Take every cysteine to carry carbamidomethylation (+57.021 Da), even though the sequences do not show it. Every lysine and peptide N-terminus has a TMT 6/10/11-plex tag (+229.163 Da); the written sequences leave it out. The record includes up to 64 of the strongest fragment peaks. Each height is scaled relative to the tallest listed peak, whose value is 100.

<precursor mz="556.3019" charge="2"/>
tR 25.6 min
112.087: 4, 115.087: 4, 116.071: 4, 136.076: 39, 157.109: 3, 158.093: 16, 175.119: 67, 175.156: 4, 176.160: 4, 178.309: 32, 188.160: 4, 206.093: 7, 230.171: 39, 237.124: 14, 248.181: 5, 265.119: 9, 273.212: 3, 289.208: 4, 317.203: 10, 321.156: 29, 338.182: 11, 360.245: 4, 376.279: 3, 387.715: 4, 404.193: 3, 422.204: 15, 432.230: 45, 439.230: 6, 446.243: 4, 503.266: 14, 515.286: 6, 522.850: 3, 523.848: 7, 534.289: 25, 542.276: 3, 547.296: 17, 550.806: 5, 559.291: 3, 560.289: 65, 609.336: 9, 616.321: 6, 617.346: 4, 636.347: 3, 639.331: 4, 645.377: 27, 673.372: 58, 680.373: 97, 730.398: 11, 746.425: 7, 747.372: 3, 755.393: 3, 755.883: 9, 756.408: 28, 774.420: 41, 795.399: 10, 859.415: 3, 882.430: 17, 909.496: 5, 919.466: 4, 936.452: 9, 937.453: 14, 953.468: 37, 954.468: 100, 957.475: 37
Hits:
  SDAGITYR (prob. 99%)
Calculated mass: 1110.5872 Da
Error: +1.8 ppm
Measured neutral mass: 1110.589 Da
Order not fixed by the main ion series: none
Peak assignments: imm(R-NH3) (112.087), imm(Y) (136.076), y_1-H2O (157.109), y_1-NH3 (158.093), y_1 (175.119), cleaved tag (230.171), internal TY-CO (237.124), internal TY (265.119), a_1 (289.208), b_1 (317.203), y_2-NH3 (321.156), y_2 (338.182), y_3-NH3 (422.204), b_2 (432.230), y_3 (439.230), b_3 (503.266), b_4-H2O (542.276), p-H2O++ (547.296), b_4 (560.289), y_5 (609.336), a_5 (645.377), b_5 (673.372), y_6 (680.373), a_6 (746.425), b_6-H2O (756.408), b_6 (774.420), y_7 (795.399), b_7-H2O (919.466)

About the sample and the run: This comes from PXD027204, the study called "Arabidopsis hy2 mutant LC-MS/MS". Sample organism: Arabidopsis thaliana. Sample details: strain: Col-4; material: seedlings; genotype: wild type; medium: half-strength Murashige and Skoog, 1% sucrose, agar; fraction: 5. The protein sample was treated with trypsin for digestion. Mass spectrometer Orbitrap Fusion Lumos, fragmentation HCD.